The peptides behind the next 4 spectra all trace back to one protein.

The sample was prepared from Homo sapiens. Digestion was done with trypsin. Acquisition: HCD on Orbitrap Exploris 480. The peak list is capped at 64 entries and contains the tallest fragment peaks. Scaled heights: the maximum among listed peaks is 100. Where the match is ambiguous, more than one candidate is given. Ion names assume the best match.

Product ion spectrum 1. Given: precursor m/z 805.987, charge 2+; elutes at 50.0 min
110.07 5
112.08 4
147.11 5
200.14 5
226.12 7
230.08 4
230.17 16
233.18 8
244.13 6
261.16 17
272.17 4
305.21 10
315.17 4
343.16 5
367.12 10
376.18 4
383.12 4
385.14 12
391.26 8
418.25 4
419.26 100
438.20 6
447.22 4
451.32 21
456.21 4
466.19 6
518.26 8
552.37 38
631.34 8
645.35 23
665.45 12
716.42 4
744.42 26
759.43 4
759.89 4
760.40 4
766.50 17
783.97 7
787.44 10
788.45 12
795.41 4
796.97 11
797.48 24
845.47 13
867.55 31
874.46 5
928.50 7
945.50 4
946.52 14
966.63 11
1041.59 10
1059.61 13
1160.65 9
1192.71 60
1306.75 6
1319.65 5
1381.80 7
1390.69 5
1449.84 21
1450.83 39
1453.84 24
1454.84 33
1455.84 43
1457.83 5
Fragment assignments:
- 305.21: intact tag
- 391.26: a1
- 419.26: b1
- 451.32: y1
- 552.37: y2
- 645.35: b3
- 665.45: y3
- 716.42: a4
- 744.42: b4
- 766.50: y4
- 796.97: p-H2O++
- 797.48: p-NH3++
- 845.47: b5
- 867.55: y5
- 928.50: b6-H2O
- 946.52: b6
- 1041.59: b7-H2O
- 1059.61: b7
- 1160.65: b8
- 1192.71: y8
Assignment: [TMTpro]-NPEVTTITK[TMTpro]
Probability: 99%
Also possible: none found

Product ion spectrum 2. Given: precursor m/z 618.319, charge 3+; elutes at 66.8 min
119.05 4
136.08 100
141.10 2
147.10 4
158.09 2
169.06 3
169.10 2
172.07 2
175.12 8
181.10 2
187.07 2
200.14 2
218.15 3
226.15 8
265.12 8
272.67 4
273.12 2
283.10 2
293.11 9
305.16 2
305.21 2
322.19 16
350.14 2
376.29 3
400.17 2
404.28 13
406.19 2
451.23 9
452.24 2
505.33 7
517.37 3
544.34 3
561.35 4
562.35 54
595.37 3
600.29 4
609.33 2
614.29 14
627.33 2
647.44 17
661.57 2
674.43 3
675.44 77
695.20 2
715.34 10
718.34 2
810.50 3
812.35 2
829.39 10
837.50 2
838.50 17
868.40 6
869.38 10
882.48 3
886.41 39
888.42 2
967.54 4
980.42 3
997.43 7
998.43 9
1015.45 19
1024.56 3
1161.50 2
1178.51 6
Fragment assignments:
- 136.08: immonium Y
- 158.09: y1-NH3
- 169.06: int. EG-H2O
- 172.07: int. GN
- 175.12: y1
- 187.07: int. EG
- 265.12: int. TY
- 273.12: int. GNT
- 293.11: int. YE
- 305.16: y2-NH3
- 305.21: intact tag
- 322.19: y2
- 350.14: int. YEG
- 376.29: a1
- 404.28: b1
- 406.19: y6-H2O++
- 451.23: y3
- 452.24: y3 iso1
- 505.33: b2
- 544.34: b3-H2O
- 562.35: b3
- 614.29: y4
- 647.44: a4
- 675.44: b4
- 715.34: y5
- 810.50: a5
- 812.35: y6-NH3
- 829.39: y6
- 838.50: b5
- 868.40: y7-H2O
- 869.38: y7-NH3
- 886.41: y7
- 967.54: b6
- 997.43: y8-H2O
- 998.43: y8-NH3
- 1015.45: y8
- 1024.56: b7
- 1178.51: y9
Assignment: [TMTpro]-VTGLYEGNTYEFR
Probability: 99%
Also possible: none found

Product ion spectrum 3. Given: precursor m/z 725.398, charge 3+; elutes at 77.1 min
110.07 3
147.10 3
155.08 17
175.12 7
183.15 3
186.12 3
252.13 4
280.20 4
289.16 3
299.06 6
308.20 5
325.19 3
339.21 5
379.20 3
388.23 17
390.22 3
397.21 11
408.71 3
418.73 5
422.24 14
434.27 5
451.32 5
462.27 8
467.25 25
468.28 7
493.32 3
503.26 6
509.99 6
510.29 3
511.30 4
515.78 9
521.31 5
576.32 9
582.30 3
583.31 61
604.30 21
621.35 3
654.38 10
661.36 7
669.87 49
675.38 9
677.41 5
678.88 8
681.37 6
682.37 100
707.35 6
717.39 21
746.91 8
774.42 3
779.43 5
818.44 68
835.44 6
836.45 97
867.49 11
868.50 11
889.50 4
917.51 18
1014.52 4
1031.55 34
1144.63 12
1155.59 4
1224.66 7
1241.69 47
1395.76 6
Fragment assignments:
- 155.08: int. PG
- 175.12: y1
- 252.13: y4++
- 289.16: y2
- 308.20: int. PPL
- 325.19: int. PLN
- 388.23: y3
- 422.24: int. PPLN
- 462.27: int. PGPPL
- 468.28: b1
- 503.26: y4
- 521.31: int. PPLNV
- 576.32: int. PGPPLN
- 583.31: b2
- 604.30: y5
- 654.38: a3
- 661.36: y12-NH3++
- 669.87: y12++
- 682.37: b3
- 717.39: y6
- 746.91: y14++
- 779.43: b4
- 818.44: y7
- 836.45: b5
- 917.51: y8
- 1014.52: y9-NH3
- 1031.55: y9
- 1144.63: y10
- 1224.66: y11-NH3
- 1241.69: y11
- 1395.76: y13
Assignment: [TMTpro]-YDVPGPPLNVTITDVNR
Probability: 99%
Also possible: none found

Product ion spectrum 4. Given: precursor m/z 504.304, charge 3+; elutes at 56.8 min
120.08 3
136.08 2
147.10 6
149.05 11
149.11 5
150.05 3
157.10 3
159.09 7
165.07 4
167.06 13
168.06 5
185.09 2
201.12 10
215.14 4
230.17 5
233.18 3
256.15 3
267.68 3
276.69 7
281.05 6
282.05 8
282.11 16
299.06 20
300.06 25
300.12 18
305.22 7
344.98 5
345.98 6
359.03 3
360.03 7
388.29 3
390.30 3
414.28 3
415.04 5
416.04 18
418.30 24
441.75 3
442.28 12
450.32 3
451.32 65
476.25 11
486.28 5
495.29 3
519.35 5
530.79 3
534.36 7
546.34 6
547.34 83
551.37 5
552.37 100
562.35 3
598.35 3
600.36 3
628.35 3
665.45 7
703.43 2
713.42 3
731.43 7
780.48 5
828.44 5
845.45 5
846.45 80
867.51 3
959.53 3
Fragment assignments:
- 157.10: int. PS-CO
- 185.09: int. PS
- 215.14: int. IT
- 267.68: y2-H2O++
- 276.69: y2++
- 282.11: int. PSD-H2O
- 300.12: int. PSD
- 305.22: intact tag
- 390.30: a1
- 418.30: b1
- 451.32: y1
- 519.35: a2
- 534.36: y2-H2O
- 547.34: b2
- 552.37: y2
- 665.45: y3
- 703.43: a4
- 713.42: b4-H2O
- 731.43: b4
- 780.48: y4
- 828.44: b5-H2O
- 846.45: b5
- 867.51: y5
- 959.53: b6
Assignment: [TMTpro]-LEPSDITK[TMTpro]
Probability: 99%
Also possible: none found

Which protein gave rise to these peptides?
Titin (TTN, Q8WZ42).